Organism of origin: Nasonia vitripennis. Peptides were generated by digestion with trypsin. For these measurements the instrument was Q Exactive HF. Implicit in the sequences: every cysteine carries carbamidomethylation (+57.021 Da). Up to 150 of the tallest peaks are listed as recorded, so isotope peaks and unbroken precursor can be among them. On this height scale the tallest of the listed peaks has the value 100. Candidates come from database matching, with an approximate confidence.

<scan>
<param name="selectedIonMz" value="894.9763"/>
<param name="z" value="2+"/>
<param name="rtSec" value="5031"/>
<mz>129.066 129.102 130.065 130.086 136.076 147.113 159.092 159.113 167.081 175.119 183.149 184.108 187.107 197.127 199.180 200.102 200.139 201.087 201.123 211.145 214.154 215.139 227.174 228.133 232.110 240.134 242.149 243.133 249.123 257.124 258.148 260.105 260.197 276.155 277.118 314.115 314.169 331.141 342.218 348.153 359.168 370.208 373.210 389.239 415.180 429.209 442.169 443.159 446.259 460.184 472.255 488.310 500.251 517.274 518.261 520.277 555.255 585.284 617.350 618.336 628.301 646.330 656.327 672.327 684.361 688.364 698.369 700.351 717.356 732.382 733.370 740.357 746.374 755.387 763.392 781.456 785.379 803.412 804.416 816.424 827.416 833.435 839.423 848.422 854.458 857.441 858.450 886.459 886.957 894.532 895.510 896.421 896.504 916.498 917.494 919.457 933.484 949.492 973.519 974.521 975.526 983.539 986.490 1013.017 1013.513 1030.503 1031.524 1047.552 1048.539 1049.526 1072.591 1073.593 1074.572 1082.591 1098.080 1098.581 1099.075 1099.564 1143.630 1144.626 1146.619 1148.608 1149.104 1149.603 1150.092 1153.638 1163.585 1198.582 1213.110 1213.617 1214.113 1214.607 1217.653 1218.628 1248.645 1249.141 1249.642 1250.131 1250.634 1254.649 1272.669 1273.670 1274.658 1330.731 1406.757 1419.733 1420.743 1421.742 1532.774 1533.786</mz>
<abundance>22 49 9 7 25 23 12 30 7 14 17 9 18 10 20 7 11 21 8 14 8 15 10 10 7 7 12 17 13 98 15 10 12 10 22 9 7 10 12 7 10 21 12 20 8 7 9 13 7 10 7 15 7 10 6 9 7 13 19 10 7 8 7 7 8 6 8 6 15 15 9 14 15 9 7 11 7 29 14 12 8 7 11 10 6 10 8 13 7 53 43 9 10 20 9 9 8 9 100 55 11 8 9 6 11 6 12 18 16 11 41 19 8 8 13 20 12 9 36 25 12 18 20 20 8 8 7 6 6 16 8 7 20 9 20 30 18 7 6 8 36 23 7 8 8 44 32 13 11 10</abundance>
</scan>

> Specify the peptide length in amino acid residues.
17 residues.

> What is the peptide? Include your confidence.
GAQIFEAVGLADEVIEK 99%

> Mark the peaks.
y1 = 147.113 | y2 = 276.155 | y3 = 389.239 | y4 = 488.310 | y5 = 617.350 | y6 = 732.382 | y7 = 803.412 | y8 = 916.498 | y9 = 973.519 | y10 = 1072.591 | y11 = 1143.630 | y12 = 1272.669 | y13 = 1419.733 | b2 = 129.066 | b3 = 257.124 | b4 = 370.208 | b5 = 517.274 | b7 = 717.356 | b8 = 816.424 | y1-H2O = 129.102 | y1-NH3 = 130.086 | y12-H2O = 1254.649 | b5-NH3 = 500.251 | parent-NH3^2+ = 886.459 | int AQ = 200.102 | int EA = 201.087 | int QI-CO = 214.154 | int IE-CO = 215.139 | int AVG = 228.133 | int QI = 242.149 | int IE = 243.133 | int FE-CO = 249.123 | int FE = 277.118 | int FEA = 348.153 | int ADEV = 415.180 | int QIFE = 518.261 | y7 iso1 = 804.416 | parent-NH3^2+ iso1 = 886.957 | y8 iso1 = 917.494 | y9 iso1 = 974.521 | y9 iso2 = 975.526 | y10 iso1 = 1073.593 | y11 iso1 = 1144.626 | y12 iso1 = 1273.670 | y13 iso1 = 1420.743 | y13 iso2 = 1421.742

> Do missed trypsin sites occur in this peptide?
None were missed.

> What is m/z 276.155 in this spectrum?
The identity of the m/z 276.155 peak is y2: the last 2 residues (EK), charge 1+.